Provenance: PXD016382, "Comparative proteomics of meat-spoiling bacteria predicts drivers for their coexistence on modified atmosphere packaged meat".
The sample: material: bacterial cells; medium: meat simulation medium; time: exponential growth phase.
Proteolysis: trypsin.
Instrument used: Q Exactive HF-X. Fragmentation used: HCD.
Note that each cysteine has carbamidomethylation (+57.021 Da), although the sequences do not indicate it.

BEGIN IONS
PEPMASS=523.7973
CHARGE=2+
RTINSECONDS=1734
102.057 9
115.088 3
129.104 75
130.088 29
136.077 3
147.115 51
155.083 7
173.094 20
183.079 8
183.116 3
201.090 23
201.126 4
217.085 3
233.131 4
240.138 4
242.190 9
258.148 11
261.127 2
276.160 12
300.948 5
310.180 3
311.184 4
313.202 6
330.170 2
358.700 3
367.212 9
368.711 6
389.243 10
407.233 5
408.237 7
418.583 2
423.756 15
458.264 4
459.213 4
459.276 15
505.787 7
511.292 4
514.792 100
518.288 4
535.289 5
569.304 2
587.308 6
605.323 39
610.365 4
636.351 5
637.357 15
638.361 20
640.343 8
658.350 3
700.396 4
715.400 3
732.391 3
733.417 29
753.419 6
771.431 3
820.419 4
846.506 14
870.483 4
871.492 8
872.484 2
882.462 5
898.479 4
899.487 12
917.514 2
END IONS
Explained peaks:
- a1, 102.057
- y1-H2O, 129.104
- y1-NH3, 130.088
- y1, 147.115
- a2, 173.094
- b2-H2O, 183.079
- b2, 201.090
- internal SE, 217.085
- internal LK, 242.190
- y2-H2O, 258.148
- y2, 276.160
- internal SEL, 330.170
- y6-NH3++, 358.700
- y6++, 367.212
- y3, 389.243
- y7++, 423.756
- internal LKSE, 458.264
- internal SELE, 459.213
- y8++, 459.276
- b5-H2O, 511.292
- precursor-H2O++, 514.792
- y4, 518.288
- y5-H2O, 587.308
- y5, 605.323
- b6-H2O, 640.343
- b6, 658.350
- y6, 733.417
- b7-H2O, 753.419
- b7, 771.431
- y7, 846.506
- b8-H2O, 882.462
Top hit: EALKSELEK - 0.99
Modifications: none | Mass error: +13.8 ppm | Backbone bonds with an ion: 8 of 8 | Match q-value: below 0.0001 | Neutral mass: 1045.580 Da